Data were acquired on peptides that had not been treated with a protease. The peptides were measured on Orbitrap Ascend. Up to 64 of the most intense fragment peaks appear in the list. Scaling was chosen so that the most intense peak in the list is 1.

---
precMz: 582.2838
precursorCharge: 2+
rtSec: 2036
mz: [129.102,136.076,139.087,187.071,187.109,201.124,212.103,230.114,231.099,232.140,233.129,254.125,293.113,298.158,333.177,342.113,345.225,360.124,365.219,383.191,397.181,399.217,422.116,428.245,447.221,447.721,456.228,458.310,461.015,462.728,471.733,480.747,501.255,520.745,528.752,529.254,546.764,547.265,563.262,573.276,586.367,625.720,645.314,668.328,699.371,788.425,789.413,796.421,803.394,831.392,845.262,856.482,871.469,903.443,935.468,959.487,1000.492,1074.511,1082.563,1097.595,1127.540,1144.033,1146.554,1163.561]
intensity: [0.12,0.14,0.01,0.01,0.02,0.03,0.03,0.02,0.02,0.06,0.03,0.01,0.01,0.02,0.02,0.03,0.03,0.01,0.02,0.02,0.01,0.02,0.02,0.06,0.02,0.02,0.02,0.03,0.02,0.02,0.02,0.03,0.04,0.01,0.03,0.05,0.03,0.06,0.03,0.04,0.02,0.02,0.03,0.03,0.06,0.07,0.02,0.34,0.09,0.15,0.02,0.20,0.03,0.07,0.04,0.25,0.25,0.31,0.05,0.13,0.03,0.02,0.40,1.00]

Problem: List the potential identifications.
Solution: YPNRNWKDA, probability 99%

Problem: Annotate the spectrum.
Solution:
| m/z | ion |
|---|---|
| 1163.56 | precursor+ |
| 796.42 | internal PNRNWK |
| 1074.51 | b(8)+ |
| 959.49 | b(7)+ |
| 1000.49 | y(8)+ |
| 831.39 | b(6)+ |
| 136.08 | imm. Y |
| 803.39 | a(6)+ |
| 903.44 | y(7)+ |
| 529.25 | b(8)-NH3++ |
| 573.28 | precursor-H2O++ |
| 668.33 | internal PNRNW |
| 233.13 | a(2)+ |
| 528.75 | b(8)-H2O++ |
| 645.31 | b(5)+ |
| 333.18 | y(3)+ |
| 789.41 | y(6)+ |
| 471.73 | b(7)-NH3++ |
| 187.07 | y(2)-H2O+ |

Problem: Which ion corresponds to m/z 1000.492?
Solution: Ion y(8)+ is the peak at m/z 1000.492: the last 8 residues (PNRNWKDA), charge 1+.

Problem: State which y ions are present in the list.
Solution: y3, y6, y7 and y8.

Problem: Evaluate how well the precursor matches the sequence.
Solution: m/z (calc) = 582.2833; error = +0.9 ppm.

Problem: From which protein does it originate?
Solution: Coatomer subunit alpha (COPA, P53621), residues 982 to 990.